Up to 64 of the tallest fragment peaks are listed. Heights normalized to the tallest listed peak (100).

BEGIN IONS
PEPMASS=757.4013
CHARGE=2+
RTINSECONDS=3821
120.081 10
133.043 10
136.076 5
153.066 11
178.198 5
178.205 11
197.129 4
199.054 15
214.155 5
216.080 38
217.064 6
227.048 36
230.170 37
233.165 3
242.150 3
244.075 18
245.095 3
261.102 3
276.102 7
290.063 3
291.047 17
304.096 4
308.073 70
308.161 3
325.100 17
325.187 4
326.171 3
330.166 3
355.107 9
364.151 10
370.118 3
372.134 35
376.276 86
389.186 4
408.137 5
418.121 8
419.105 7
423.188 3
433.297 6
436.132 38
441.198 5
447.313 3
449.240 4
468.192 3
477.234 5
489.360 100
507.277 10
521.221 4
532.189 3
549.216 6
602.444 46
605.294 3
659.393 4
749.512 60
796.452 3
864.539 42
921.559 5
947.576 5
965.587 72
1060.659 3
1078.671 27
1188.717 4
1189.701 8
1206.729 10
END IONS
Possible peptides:
1. C[Carbamidomethyl]M[Oxidation]QLTDFILK[TMT6plex] - near certain, 99%
Monoisotopic mass: 1512.7883 Da; Explained intensity: 75%; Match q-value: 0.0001; Measured neutral mass: 1512.788 Da; Stretches of unproven order: C1-M2
Fragment assignments:
imm F: 120.081
a1: 133.043
internal QL-CO: 214.155
whole tag: 230.170
internal QL: 242.150
b2-CH4SO: 244.075
internal M[Oxidation]Q: 276.102
b2-H2O: 290.063
b2: 308.073
internal LTD: 330.166
internal TDF: 364.151
b3-CH4SO: 372.134
y1: 376.276
internal M[Oxidation]QL: 389.186
a3: 408.137
b3-H2O: 418.121
b3-NH3: 419.105
b3: 436.132
internal LTDF: 477.234
y2: 489.360
a4: 521.221
b4-NH3: 532.189
b4: 549.216
y3: 602.444
y4: 749.512
y5: 864.539
y6-H2O: 947.576
y6: 965.587
y7-H2O: 1060.659
y7: 1078.671
y8-H2O: 1188.717
y8-NH3: 1189.701
y8: 1206.729

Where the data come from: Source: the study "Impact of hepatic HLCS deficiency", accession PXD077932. The sample is from Mus musculus. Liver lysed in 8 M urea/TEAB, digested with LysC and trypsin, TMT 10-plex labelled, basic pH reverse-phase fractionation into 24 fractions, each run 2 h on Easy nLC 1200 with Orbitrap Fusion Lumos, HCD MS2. Sample conditions: run type: fraction series; material: liver; genotype: Hlcs floxed; time: 24 h fasted; tmt mix: eGFP-injected control and iCre-injected Hlcs liver knockout; fraction: 4. Peptides were produced with trypsin as the protease. The instrument in this experiment was Orbitrap Fusion Lumos; ions were fragmented by HCD.